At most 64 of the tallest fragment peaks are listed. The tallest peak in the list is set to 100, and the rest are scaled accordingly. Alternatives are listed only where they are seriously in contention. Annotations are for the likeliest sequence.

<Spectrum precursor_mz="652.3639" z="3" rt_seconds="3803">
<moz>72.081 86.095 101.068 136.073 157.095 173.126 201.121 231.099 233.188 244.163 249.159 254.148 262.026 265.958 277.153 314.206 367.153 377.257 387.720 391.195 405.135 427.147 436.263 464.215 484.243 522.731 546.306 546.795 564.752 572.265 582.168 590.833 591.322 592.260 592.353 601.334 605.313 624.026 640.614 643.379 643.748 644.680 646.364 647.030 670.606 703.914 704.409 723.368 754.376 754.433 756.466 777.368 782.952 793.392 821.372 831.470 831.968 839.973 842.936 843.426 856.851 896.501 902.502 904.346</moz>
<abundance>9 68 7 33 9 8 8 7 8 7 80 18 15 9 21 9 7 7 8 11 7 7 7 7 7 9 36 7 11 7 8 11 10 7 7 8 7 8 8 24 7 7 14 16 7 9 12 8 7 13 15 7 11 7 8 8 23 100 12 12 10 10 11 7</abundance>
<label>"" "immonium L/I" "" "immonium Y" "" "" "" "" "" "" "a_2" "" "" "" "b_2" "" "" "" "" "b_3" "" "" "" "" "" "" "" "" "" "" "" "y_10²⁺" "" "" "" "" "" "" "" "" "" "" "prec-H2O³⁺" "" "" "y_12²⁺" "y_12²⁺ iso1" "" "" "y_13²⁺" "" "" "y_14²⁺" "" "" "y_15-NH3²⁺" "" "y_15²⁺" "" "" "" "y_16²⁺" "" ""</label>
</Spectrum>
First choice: YINGTIIPRPPPIQYGR, 0.90
Mods: none
Chemical formula: C91H143N25O23
Error: -4.6 ppm
Explained intensity: 45%
Bond coverage: 6 of 16
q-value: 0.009
From protein: MORF/ORRM1/DAG-like MORF domain-containing protein (L484_003751, W9ST80)

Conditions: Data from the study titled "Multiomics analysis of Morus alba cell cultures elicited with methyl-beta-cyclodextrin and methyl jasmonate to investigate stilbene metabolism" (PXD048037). Source organism: Morus alba. Recorded for this sample: material: suspension culture cells; extract: total protein, phenol extraction, tryptic digest. Enzyme: trypsin. Acquisition: CID on 6550 iFunnel Q-TOF LC/MS.